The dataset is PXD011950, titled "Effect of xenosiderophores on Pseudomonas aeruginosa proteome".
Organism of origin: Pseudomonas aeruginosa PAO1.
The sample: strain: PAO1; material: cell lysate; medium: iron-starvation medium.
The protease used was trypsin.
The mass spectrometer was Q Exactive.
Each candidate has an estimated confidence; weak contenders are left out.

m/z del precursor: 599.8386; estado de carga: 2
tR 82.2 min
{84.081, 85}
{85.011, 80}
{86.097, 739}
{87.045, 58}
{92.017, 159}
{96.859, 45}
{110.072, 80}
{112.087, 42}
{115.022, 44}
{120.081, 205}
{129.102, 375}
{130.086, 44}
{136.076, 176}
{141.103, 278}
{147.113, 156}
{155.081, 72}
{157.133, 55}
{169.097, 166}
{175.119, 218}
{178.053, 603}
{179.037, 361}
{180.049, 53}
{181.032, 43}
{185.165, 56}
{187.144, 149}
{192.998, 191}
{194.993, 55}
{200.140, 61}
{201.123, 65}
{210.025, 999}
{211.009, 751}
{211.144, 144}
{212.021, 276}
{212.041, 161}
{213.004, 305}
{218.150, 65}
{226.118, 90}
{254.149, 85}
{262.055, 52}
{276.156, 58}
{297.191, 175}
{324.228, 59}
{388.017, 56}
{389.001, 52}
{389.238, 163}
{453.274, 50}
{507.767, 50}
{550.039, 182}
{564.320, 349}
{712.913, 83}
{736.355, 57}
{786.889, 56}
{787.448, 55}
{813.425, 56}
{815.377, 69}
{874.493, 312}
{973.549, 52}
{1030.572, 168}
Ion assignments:
147.113,y1 +K
218.150,y2 +A
787.448,y7
874.493,y8 +S
973.549,y9 +V
1030.572,y10 +G
564.320,y11++ +P
169.097,b2 +AP
226.118,b3 +G
129.102,y1-H2O
130.086,y1-NH3
200.140,y2-H2O
201.123,y2-NH3
141.103,a2
254.149,PGV internal
84.081,immonium K-NH3
86.097,immonium L/I
Proposed peptide: APGVSVEEIVAK
Posterior probability: 99%
Modified residues: none
Calculated mass: 1197.6605 Da
Backbone bonds with an ion: 7 of 11
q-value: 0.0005
Protein's organism: Pseudomonas aeruginosa
Observed mass: 1197.663 Da